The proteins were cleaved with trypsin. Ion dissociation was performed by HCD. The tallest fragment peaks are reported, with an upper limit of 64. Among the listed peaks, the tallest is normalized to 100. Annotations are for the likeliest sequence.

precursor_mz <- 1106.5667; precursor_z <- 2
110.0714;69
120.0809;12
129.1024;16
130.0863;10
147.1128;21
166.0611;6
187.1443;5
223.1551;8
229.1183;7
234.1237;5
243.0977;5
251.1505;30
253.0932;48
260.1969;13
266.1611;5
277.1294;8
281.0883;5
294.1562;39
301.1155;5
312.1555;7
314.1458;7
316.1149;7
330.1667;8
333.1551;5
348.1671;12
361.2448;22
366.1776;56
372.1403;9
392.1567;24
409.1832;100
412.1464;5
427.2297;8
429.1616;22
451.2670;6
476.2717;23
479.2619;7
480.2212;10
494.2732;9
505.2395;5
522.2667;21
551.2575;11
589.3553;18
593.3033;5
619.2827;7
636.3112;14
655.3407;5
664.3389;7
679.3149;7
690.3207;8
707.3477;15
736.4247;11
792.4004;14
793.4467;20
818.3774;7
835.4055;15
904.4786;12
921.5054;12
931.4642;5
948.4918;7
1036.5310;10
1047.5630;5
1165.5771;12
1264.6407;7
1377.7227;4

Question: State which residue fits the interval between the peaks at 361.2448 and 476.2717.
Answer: The match is aspartate (D): gap 115.0269, residue mass 115.0269.

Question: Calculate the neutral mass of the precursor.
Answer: Result 2211.119 Da; calc: (m/z − 1.00728) × 2.

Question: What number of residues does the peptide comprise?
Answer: 19 residues long.

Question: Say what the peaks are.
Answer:
147.1128  y1
260.1969  y2
361.2448  y3
476.2717  y4
589.3553  y5
736.4247  y6
793.4467  y7
921.5054  y8
1036.5310  y9
1165.5771  y10
1264.6407  y11
1377.7227  y12
294.1562  b2
409.1832  b3
522.2667  b4
636.3112  b5
707.3477  b6
835.4055  b7
948.4918  b8
1047.5630  b9
130.0863  y1-NH3
904.4786  y8-NH3
619.2827  b5-NH3
690.3207  b6-NH3
818.3774  b7-NH3
931.4642  b8-NH3
129.1024  a1
266.1611  a2
494.2732  a4
229.1183  int. DI
253.0932  int. HD
301.1155  int. DQG
312.1555  int. LDT-H2O
314.1458  int. NAQ
330.1667  int. LDT
333.1551  int. QGF
366.1776  int. HDI
427.2297  int. INAQ
480.2212  int. HDIN
110.0714  H immonium
120.0809  F immonium

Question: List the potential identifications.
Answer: [Carbamyl]-LHDINAQLVEDQGFLDTLK [99%]

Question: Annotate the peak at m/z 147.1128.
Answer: You are looking at y1 at m/z 147.1128, which corresponds to the last residue (K), charge 1+.

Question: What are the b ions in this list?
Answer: b2, b3, b4, b5, b6, b7, b8 and b9.

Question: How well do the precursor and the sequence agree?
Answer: theoretical_mz=1106.5659; error=+0.8 ppm.

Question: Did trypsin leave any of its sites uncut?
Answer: No.